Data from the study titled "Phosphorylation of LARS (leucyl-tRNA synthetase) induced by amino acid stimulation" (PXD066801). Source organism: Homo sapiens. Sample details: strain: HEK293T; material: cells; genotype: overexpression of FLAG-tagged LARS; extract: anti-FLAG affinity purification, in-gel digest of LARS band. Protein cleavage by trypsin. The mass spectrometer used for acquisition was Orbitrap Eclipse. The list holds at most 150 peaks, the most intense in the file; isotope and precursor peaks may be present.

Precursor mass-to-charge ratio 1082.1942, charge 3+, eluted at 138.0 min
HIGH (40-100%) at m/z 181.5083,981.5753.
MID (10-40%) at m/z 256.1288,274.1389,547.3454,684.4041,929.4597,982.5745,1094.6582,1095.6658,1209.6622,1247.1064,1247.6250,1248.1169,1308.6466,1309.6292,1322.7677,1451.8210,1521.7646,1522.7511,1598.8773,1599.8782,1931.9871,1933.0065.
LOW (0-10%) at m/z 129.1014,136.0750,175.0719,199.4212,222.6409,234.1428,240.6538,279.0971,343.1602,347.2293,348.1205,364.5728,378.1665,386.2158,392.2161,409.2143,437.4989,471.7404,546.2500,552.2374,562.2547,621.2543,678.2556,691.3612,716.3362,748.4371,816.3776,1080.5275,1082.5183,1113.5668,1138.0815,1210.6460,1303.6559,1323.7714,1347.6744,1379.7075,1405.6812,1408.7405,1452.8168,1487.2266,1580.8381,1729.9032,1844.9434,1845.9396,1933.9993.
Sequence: SSVYDSISMETLSDMFELDLPTVHSIISK
Assignment confidence: 99%
Mods: none
Mass error: +1.3 ppm
Bond coverage: 18 of 28
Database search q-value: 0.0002
Specificity: one end was not made by the enzyme
Order taken from the database: Y4-D5, S8-M9, E10-L12, L18-D19, P21-V23, S25-I26, S28-K29
Annotated peaks: 234.1428 is y2, 347.2293 is y3, 547.3454 is y5, 684.4041 is y6, 981.5753 is y9, 1094.6582 is y10, 1322.7677 is y12, 1451.8210 is y13, 1598.8773 is y14, 1729.9032 is y15, 1844.9434 is y16, 1931.9871 is y17, 1138.0815 is y20++, 1247.1064 is y22++, 1303.6559 is y23++, 175.0719 is b2, 274.1389 is b3, 552.2374 is b5, 129.1014 is y1-H2O, 256.1288 is b3-H2O, 621.2543 is b6-H2O, 279.0971 is int. YD, 348.1205 is int. SME, 378.1665 is int. VYD, 136.0750 is Imm-Y, 982.5745 is y9 M+1, 1095.6658 is y10 M+1, 1323.7714 is y12 M+1, 1452.8168 is y13 M+1, 1599.8782 is y14 M+1, 1845.9396 is y16 M+1, 1933.0065 is y17 M+1, 1933.9993 is y17 M+2